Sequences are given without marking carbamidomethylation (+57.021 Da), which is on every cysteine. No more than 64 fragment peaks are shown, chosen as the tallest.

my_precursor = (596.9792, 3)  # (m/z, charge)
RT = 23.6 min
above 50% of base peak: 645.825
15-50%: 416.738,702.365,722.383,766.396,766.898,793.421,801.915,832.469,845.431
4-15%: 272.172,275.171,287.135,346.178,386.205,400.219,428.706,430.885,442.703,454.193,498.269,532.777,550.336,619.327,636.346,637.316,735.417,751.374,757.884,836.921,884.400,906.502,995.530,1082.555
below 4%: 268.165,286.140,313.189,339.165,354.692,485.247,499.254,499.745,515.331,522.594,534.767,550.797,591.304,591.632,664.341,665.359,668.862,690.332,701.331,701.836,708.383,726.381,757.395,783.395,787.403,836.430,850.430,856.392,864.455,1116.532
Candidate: VSAQLPEAVADRYVDR (99%)
Chemical formula: C77H125N23O26; Calculated monoisotopic mass: 1787.9166 Da; Precursor error: -0.5 ppm; Share of listed intensity explained: 55%; Bond coverage: 8 of 15; Source protein: NADH-quinone oxidoreductase subunit C (nuoC, A0A4Y6CT84); Location: 4-19; Precursor neutral mass: 1787.916 Da; Residues whose order the peaks leave open: P6-E7, A8-D11, Y13-R16
Fragment annotation: 645.825 is y11++ | 702.365 is y12++ | 845.431 is y15++ | 801.915 is y14++ | 766.898 is y13++ M+1 | 766.396 is y13++ | 287.135 is int SAQ | 619.327 is b12++ | 532.777 is y9++ | 757.884 is y13-NH3++ | 386.205 is b4+ | 836.921 is y15-NH3++ | 400.219 is int SAQL | 346.178 is y5-NH3++ | 637.316 is y11-NH3++ | 708.383 is y5+ | 836.430 is y15-H2O++ | 354.692 is y5++ | 313.189 is int AQL | 757.395 is y13-H2O++ | 286.140 is int VAD | 591.304 is p-NH3+++

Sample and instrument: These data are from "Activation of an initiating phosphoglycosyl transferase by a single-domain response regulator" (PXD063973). Species of origin: Myxococcus xanthus DK 1622. Recorded for this sample: strain: DK1622 background; material: cells. Proteins were digested with trypsin. Fragmentation: HCD; instrument: Orbitrap Exploris 480.